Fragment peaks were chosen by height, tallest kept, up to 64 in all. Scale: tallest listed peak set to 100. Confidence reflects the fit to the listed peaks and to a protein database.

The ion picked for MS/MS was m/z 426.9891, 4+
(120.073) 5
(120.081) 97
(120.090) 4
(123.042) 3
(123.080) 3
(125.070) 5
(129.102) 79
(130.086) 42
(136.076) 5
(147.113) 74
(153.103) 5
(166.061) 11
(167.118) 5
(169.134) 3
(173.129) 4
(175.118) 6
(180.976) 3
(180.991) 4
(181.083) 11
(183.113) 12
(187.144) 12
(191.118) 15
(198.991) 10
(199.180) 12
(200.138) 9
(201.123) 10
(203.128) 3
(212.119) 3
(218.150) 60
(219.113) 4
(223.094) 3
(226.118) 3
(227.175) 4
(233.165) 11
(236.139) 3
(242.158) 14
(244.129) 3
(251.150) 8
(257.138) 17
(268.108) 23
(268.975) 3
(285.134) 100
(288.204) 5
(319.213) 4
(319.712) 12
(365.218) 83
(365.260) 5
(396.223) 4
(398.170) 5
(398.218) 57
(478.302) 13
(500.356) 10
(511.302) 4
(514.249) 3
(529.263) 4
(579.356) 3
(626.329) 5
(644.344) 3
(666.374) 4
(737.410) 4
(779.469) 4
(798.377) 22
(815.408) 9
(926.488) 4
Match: FHLLDGDKISTLFAK 99%
PTMs: none
Molecular formula: C80H125N19O22
Mass error: +1.5 ppm
Precursor neutral mass: 1703.927 Da
What each peak is: 120.081 (F immonium), 129.102 (y1-H2O), 130.086 (y1-NH3), 147.113 (y1), 183.113 (y3(2+)), 191.118 (int(FA-CO)), 199.180 (int(LL-CO)), 200.138 (y2-H2O), 201.123 (y2-NH3), 218.150 (y2), 219.113 (int(FA)), 227.175 (int(LL)), 244.129 (int(DK)), 251.150 (int(HL)), 257.138 (a2), 285.134 (b2), 365.218 (y3), 398.218 (b3), 478.302 (y4), 511.302 (b4), 626.329 (b5), 779.469 (y7), 798.377 (b7)

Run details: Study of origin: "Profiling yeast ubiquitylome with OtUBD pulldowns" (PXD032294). Species: Saccharomyces cerevisiae. Conditions of this sample: material: whole cell lysate, affinity pulldown eluate; medium: YPD; time: mid-exponential phase. enzyme=trypsin. Spectra were acquired on Q Exactive.